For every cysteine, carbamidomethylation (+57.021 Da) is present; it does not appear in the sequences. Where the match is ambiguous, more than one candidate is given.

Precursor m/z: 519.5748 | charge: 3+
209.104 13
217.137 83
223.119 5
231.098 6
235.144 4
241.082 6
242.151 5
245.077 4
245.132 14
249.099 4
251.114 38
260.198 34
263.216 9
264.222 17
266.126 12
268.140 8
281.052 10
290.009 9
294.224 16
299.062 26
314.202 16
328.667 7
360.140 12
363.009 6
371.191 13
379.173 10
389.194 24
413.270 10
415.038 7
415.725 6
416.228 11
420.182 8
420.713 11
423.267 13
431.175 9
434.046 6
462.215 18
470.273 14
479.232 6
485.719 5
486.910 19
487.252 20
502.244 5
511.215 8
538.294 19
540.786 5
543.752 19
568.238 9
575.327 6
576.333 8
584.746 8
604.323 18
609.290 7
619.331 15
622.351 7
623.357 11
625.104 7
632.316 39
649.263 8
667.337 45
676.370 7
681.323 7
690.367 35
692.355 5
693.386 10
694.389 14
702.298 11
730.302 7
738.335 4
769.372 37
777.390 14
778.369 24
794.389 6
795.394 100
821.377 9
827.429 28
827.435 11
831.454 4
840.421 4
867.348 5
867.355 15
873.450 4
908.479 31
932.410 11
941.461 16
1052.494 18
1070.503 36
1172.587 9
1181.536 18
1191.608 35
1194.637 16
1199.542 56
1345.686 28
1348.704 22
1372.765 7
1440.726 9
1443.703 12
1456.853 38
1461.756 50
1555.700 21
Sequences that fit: {"[+42.0106]-AHQT[+79.9663]GIHATEELK": "99%"}
Theoretical neutral mass: 1555.7032 Da | Precursor mass error: -0.4 ppm | Intensity explained: 30% | Backbone bonds with an ion: 7 of 12 | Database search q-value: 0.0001 | Measured neutral mass: 1555.703 Da | Order not fixed by the main ion series: A1-H2, T4-I6, T9-E10, L12-K13
Fragment ions:
  260.198 y2
  619.331 y5
  690.367 y6
  827.429 y7
  251.114 b2
  379.173 b3
  730.302 b6
  867.348 b7
  584.746 b10^2
  649.263 b11^2
  540.786 y10-H3PO4^2
  1345.686 y12-H3PO4
  462.215 b4-H3PO4
  632.316 b6-H3PO4
  769.372 b7-H3PO4
  840.421 b8-H3PO4
  420.713 b8-H3PO4^2
  941.461 b9-H3PO4
  511.215 b9-H2O^2
  1070.503 b10-H3PO4
  1199.542 b11-H3PO4
  223.119 a2
  702.298 a6
  360.140 int. TEE
  431.175 int. ATEE

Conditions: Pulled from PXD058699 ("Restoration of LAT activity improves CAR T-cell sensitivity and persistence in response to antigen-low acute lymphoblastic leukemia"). The specimen is from Homo sapiens. Digestion enzyme: trypsin. Note that the instrument was Q Exactive HF-X. Note that fragments of known charge are reported as if singly charged.